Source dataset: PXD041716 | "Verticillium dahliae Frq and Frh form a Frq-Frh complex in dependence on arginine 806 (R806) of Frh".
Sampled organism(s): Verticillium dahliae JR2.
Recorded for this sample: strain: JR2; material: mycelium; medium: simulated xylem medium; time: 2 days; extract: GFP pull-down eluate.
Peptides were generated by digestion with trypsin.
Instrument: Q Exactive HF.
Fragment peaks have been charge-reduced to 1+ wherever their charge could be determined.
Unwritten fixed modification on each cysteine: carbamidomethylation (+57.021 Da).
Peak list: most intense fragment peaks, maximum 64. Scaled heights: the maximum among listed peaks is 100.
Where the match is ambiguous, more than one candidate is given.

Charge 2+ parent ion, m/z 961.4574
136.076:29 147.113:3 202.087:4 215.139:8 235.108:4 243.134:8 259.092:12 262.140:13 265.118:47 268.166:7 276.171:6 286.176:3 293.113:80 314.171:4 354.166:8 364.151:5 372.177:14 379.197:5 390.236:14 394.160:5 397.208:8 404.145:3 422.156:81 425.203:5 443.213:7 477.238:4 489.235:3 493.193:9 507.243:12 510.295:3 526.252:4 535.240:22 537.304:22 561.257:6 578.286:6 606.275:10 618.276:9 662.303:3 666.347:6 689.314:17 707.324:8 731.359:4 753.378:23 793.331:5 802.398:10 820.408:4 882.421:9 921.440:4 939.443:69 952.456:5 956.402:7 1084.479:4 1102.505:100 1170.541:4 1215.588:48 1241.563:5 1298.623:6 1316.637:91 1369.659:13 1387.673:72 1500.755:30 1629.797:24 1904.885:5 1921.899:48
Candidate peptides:
1. YEELATLYGESEFKDK, 99%
Theoretical neutral mass: 1920.8993 Da | Intensity explained: 92% | Bond coverage: 14 of 15 | Neutral mass: 1920.900 Da | Order not shown by the fragments: Y1-E2
Explained peaks:
136.076 29 immonium Y
147.113 3 y1
202.087 4 ?
215.139 8 int(TL)
235.108 4 ?
243.134 8 int(EL)
259.092 12 int(EE)
262.140 13 y2
265.118 47 a2
268.166 7 int(LAT-H2O)
276.171 6 int(FK)
286.176 3 int(LAT)
293.113 80 b2
314.171 4 int(ELA)
354.166 8 int(EEL-H2O)
364.151 5 int(SEF)
372.177 14 int(EEL)
379.197 5 ?
390.236 14 y3
394.160 5 a3
397.208 8 ?
404.145 3 b3-H2O
422.156 81 b3
425.203 5 ?
443.213 7 int(EELA)
477.238 4 ?
489.235 3 ?
493.193 9 int(ESEF)
507.243 12 a4
510.295 3 ?
526.252 4 ?
535.240 22 b4
537.304 22 y4
561.257 6 ?
578.286 6 a5
606.275 10 b5
618.276 9 ?
662.303 3 ?
666.347 6 y5
689.314 17 b6-H2O
707.324 8 b6
731.359 4 ?
753.378 23 y6
793.331 5 ?
802.398 10 b7-H2O
820.408 4 b7
882.421 9 y7
921.440 4 y8-H2O
939.443 69 y8
952.456 5 parent-H2O++
956.402 7 ?
1084.479 4 ?
1102.505 100 y9
1170.541 4 ?
1215.588 48 y10
1241.563 5 ?
1298.623 6 y11-H2O
1316.637 91 y11
1369.659 13 y12-H2O
1387.673 72 y12
1500.755 30 y13
1629.797 24 y14
1904.885 5 ?
1921.899 48 parent